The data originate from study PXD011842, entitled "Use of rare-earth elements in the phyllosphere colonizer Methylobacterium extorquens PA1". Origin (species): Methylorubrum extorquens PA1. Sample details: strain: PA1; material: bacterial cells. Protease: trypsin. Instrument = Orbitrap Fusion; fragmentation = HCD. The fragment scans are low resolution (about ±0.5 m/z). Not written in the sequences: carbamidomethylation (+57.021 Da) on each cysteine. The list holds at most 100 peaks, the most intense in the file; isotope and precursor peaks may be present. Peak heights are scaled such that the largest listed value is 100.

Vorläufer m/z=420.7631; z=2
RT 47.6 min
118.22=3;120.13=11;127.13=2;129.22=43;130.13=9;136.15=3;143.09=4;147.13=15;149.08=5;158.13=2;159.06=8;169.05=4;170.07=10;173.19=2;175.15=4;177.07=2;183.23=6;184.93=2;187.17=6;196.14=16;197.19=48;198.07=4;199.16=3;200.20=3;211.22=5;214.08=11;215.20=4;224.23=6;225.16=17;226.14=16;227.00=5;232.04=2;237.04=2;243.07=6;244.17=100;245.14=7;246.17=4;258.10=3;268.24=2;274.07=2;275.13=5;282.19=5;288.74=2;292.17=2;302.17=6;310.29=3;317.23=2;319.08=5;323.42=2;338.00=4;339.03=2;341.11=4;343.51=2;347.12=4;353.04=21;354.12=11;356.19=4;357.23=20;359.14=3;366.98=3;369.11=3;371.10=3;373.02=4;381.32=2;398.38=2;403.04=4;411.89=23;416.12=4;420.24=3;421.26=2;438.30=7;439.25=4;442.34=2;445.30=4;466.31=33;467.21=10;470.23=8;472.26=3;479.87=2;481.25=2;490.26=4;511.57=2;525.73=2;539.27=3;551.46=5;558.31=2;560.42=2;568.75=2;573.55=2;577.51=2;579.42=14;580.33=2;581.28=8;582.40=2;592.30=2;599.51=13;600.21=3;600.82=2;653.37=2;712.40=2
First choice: QIELLPK
Confidence: 0.99
Precursor mass error: -0.0 ppm; Share of listed intensity explained: 45%; Bonds covered: 5 of 6; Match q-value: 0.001; Observed mass: 839.512 Da; Stretches of unproven order: Q1-I2
Identified fragments: 147.13 y1 +K; 244.17 y2 +P; 357.23 y3 +L; 470.23 y4 +L; 599.51 y5 +E; 371.10 b3 +QIE; 129.22 y1-H2O; 224.23 b2-H2O; 225.16 b2-NH3; 353.04 b3-H2O; 466.31 b4-H2O; 579.42 b5-H2O; 214.08 a2; 411.89 p-H2O++